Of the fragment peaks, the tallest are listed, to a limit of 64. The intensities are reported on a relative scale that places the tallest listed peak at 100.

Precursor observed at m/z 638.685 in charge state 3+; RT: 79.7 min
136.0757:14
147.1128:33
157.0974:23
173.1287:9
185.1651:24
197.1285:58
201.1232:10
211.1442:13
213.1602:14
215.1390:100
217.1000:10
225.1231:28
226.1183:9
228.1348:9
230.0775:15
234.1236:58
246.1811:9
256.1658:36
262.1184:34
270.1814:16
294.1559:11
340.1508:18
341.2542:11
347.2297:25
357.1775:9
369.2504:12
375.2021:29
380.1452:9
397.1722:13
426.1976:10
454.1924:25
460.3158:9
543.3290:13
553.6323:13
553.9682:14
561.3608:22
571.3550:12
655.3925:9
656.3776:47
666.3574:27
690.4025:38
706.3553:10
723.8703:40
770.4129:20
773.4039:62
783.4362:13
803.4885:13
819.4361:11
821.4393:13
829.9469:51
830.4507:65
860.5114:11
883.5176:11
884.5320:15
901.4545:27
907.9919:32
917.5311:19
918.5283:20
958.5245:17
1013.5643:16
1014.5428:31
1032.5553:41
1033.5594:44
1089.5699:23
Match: VGVLVDNKMQMRPWLK
How sure: high
Elemental formula: C86H144N24O21S2
Intensity explained: 33%
From protein: Vitellogenin (NEMVEDRAFT_v1g205229, A7S177)
Position in protein: 979-994
Order not shown by the fragments: N7-K8, Q10-R12, P13-L15
Annotation:
830.4507 y13++ iso1
773.4039 y12++
829.9469 y13++
723.8703 y11++
256.1658 b3
147.1128 y1
907.9919 y15++
666.3574 y10++
157.0974 b2
1089.5699 y8
958.5245 y7
270.1814 internal GVL
553.9682 y13+++ iso1
543.3290 y4
821.4393 y13-NH3++
553.6323 y13+++
369.2504 b4
341.2542 a4
Looks chimeric with: EIDGGLETITVK (2+, m/z 637.84): y2 246.1811, y3 347.2297, y4 460.3158, y5 561.3608, y6 690.4025, y7 803.4885, y8 860.5114, y9 917.5311, y10 1032.5553

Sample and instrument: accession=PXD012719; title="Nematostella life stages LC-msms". Origin (species): Nematostella vectensis. The digestion used trypsin. MS2 spectra: HCD, acquired on Q Exactive.